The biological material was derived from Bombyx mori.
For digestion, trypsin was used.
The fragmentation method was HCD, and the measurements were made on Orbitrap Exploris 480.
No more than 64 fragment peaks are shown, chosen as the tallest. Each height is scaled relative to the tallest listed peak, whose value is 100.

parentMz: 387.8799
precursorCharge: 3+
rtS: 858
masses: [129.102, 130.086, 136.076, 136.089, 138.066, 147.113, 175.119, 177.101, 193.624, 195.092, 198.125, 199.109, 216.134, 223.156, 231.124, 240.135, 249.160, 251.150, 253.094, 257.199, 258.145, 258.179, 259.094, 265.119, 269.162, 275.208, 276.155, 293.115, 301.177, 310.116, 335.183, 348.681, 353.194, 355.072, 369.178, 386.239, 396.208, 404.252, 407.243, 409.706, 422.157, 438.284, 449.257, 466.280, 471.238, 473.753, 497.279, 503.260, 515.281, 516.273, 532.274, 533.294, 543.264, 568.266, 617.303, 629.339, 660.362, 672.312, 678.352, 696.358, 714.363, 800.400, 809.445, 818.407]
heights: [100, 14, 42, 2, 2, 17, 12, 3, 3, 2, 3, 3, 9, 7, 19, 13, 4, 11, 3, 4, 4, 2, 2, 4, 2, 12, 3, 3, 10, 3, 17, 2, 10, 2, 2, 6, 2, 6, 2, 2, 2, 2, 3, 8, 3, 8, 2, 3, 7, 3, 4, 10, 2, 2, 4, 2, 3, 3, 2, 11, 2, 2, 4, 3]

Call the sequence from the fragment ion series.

Precursor record: m/z 387.8799 | charge 3+ | neutral mass 1160.618 Da.

Series: y; read from: C-terminus; start: water plus a proton (19.018):
y1 147.113: +128.095 = K
y2 275.208: +128.095 = K
y3 404.252: +129.044 = E
y4 533.294: +129.042 = E
y5 696.358: +163.064 = Y
y6 809.445: +113.087 = L/I
The last y ion falls 352.18 short of MH+, which corresponds to a gap that this step does not resolve

Stepping through the b ions from the N-terminus, beginning from a proton (1.007):
b2 216.134: +215.127 = tentatively K + S, order unknown
b3 353.194: +137.060 = H
b4 466.280: +113.086 = L/I
b5 629.339: +163.059 = Y

Result: {215.127}HLYEEKK, incomplete where a mass is shown. Each L may be isoleucine.

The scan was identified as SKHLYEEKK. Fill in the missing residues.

215.127: SK, 215.127 by calculation
The whole peptide comes to 1160.619 Da, against 1160.618 measured.

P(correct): 0.99
Peak assignments:
ion	m/z
y1-H2O	129.102
y1-NH3	130.086
Y immonium	136.076
y1	147.113
b3²⁺	177.101
y3-H2O²⁺	193.624
b2-H2O	198.125
b2-NH3	199.109
b2	216.134
int. HL-CO	223.156
int. HL	251.150
y2-H2O	257.199
y4-H2O²⁺	258.145
y2-NH3	258.179
int. EE	259.094
int. YE-CO	265.119
y2	275.208
int. YE	293.115
b3-H2O	335.183
y5²⁺	348.681
b3	353.194
y3-H2O	386.239
y3	404.252
int. YEE	422.157
a4	438.284
b4-NH3	449.257
b4	466.280
y7²⁺	473.753
y4-H2O	515.281
y4-NH3	516.273
y4	533.294
b5	629.339
y5-H2O	678.352
y5	696.358
y6	809.445